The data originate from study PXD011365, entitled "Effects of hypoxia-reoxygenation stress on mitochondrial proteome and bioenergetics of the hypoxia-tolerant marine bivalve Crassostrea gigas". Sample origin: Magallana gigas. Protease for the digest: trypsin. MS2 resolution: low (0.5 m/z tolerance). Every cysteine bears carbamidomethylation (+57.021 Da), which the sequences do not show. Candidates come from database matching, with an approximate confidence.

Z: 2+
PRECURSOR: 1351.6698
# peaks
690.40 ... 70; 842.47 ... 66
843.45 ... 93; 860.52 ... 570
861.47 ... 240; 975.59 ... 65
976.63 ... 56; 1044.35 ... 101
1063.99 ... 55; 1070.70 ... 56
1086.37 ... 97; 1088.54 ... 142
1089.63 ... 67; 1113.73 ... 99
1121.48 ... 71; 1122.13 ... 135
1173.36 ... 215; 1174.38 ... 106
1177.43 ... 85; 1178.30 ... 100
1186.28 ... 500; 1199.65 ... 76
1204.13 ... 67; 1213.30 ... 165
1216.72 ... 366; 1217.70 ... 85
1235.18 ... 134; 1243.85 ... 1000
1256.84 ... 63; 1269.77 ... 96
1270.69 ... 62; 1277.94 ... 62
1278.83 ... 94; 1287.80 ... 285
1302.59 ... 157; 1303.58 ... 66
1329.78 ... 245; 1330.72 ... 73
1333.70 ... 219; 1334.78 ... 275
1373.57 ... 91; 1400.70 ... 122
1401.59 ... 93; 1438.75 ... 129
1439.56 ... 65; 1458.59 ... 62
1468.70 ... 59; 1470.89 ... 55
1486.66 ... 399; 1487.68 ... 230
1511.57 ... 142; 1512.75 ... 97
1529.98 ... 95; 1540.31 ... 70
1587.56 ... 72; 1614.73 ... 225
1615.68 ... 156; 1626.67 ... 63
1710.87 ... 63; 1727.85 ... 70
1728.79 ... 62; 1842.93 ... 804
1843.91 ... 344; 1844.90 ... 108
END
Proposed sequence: TDDEAVQREEEAIKLDGLNVAQMK
P(correct): 99%
Competing matches: nothing close
Chemical formula: C112H188N32O43S | Share of listed intensity explained: 72% | Measured neutral mass: 2701.325 Da
What each peak is: 690.40 = y6+ | 842.47 = y8-H2O+ | 843.45 = y8-NH3+ | 860.52 = y8+ | 861.47 = y8+ iso1 | 975.59 = y9+ | 1044.35 = b9+ | 1063.99 = b19++ | 1070.70 = y10-H2O+ | 1086.37 = y19++ | 1088.54 = y10+ | 1089.63 = y10+ iso1 | 1113.73 = b20++ | 1186.28 = y21++ | 1199.65 = y11-NH3+ | 1213.30 = b22++ | 1216.72 = y11+ | 1217.70 = y11+ iso1 | 1243.85 = y22++ | 1278.83 = b23++ | 1302.59 = b11+ | 1303.58 = b11+ iso1 | 1329.78 = y12+ | 1330.72 = y12+ iso1 | 1373.57 = b12+ | 1400.70 = y13+ | 1401.59 = y13+ iso1 | 1458.59 = a13+ | 1468.70 = b13-H2O+ | 1486.66 = b13+ | 1487.68 = b13+ iso1 | 1529.98 = y14+ | 1614.73 = b14+ | 1615.68 = b14+ iso1 | 1710.87 = b15-NH3+ | 1727.85 = b15+ | 1728.79 = b15+ iso1 | 1842.93 = b16+ | 1843.91 = b16+ iso1